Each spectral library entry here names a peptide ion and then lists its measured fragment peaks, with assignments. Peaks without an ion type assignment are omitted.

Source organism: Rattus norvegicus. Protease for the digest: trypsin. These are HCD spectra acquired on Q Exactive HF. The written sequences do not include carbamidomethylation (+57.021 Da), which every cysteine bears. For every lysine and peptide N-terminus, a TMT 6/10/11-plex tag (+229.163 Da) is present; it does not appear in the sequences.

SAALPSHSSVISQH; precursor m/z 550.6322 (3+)
110.0717	999	imm H
156.0770	626	y1
230.1704	402	intact tag
267.1080	62	y2-NH3
371.1674	85	y3
447.2552	59	b7++
459.2773	246	b3
481.7644	58	b8-H2O++
490.7721	114	b8++
525.2831	190	b9-H2O++
534.2867	77	b9++
572.3611	422	b4
574.8176	138	b10-H2O++
583.8217	67	b10++
738.4381	75	b6-H2O
756.4479	184	b6
Reliability: confident, 99%

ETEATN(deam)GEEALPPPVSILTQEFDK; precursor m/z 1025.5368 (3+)
102.0553	102	imm E
187.0715	80	int(GE)
230.1707	102	intact tag
376.2757	426	y1
391.2332	133	int(PPPV)
491.3000	81	y2
589.3020	167	b3
638.3670	185	y3
660.3354	288	b4
761.3937	298	b5
767.4081	195	y4
801.9557	404	y12++
850.4759	914	y13++
876.4205	303	b6
878.4503	85	y5-NH3
933.4265	144	b7
996.5206	297	y6
1062.4657	142	b8
1109.5994	209	y7
1191.5217	159	b9
1262.5660	550	b10
1309.7048	99	y9
1347.6368	108	a11
1375.6392	999	b11
1505.8341	115	y11
1602.8927	125	y12
1699.9536	372	y13
Reliability: confident, 99%

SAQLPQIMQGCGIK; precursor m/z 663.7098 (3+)
104.0533	133	imm M
230.1708	324	intact tag
376.2763	999	y1
489.3600	181	y2
516.2982	293	b3
546.3845	249	y3
629.3836	695	b4
763.4355	404	y5
854.4947	407	b6
891.4883	130	y6
967.5792	124	b7
1022.5260	138	y7
Reliability: confident, 99%

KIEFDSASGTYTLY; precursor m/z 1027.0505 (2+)
136.0758	147	imm Y
182.0813	54	y1
187.1441	181	int(TL-CO)
215.1390	181	int(TL)
230.1701	59	intact tag
247.1078	52	int(TY-H2O)
265.1180	71	int(TY)
295.1650	148	y2
587.4280	97	b1
625.3640	185	b7++
668.8799	214	b8++
688.3857	85	b9-H2O++
697.3906	304	b9++
738.9095	538	b10-H2O++
747.9148	780	b10++
820.4412	291	b11-H2O++
870.9647	999	b12-H2O++
879.9696	538	b12++
927.5081	128	b13-H2O++
936.5151	90	b13++
1018.5437	75	p-NH3++
1091.6520	154	b5
1178.6836	53	b6
1249.7189	105	b7
1336.7516	70	b8
1393.7754	59	b9
1494.8206	79	b10
Reliability: confident, 99%

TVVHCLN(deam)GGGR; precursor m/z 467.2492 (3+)
110.0717	999	imm H
112.0873	57	imm R-NH3
133.0432	170	imm C(cam)
158.0926	73	y1-NH3
175.1194	117	y1
230.1706	110	intact tag
331.2172	52	b1
333.7112	153	b4++
346.1841	400	y4
413.7274	106	b5++
430.2879	272	b2
444.1855	75	y5-NH3
461.2103	400	y5
501.3573	78	a3
529.3557	608	b3
574.2950	239	y6
666.4181	134	b4
734.3272	185	y7
Reliability: confident, 99%